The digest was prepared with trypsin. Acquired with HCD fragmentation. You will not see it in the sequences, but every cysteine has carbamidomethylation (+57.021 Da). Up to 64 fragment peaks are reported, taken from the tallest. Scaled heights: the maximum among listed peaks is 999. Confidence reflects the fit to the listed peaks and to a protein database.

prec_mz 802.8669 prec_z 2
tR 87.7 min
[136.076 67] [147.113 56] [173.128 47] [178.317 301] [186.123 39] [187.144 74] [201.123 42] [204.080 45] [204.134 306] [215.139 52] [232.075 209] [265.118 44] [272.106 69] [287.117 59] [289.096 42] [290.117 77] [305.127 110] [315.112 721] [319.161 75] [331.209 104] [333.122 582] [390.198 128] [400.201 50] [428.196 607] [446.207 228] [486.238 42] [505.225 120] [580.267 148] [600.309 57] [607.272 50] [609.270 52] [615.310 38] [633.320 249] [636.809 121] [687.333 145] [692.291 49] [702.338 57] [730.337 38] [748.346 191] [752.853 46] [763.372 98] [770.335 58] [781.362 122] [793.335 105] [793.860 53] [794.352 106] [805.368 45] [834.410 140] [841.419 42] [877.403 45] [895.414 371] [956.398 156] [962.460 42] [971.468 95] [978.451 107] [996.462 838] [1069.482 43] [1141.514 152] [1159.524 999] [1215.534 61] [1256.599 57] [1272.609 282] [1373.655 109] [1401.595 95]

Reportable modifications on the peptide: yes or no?
Yes: carbamylation on the N-terminus.

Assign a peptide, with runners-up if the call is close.
(+43.01)-GMTLYTFDKDADGK - fairly high

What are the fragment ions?
1159.524: y10
996.462: y9
315.112: b3-H2O
428.196: b4-H2O
333.122: b3
895.414: y8
204.134: y2
1272.609: y11
633.320: y6
446.207: b4
232.075: b2
748.346: y7
1141.514: y10-H2O
580.267: y10²⁺
687.333: y12²⁺
390.198: y4
636.809: y11²⁺
505.225: y5
305.127: a3
1373.655: y12
978.451: y9-H2O
794.352: parent-NH3²⁺
1401.595: b12
319.161: y3
187.144: internal TL-CO
136.076: Y immonium
1215.534: b10
147.113: y1
793.860: parent-H2O²⁺
215.139: internal TL
609.270: b5
692.291: b12-H2O²⁺
752.853: y13²⁺
204.080: a2
877.403: y8-H2O
265.118: internal YT
186.123: y2-H2O
615.310: y6-H2O
730.337: y7-H2O

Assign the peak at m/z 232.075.
The signal at m/z 232.075 corresponds to b2, namely the first 2 residues (GM), charge 1+.

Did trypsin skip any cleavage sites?
Cleavage was missed after K9, for a total of 1.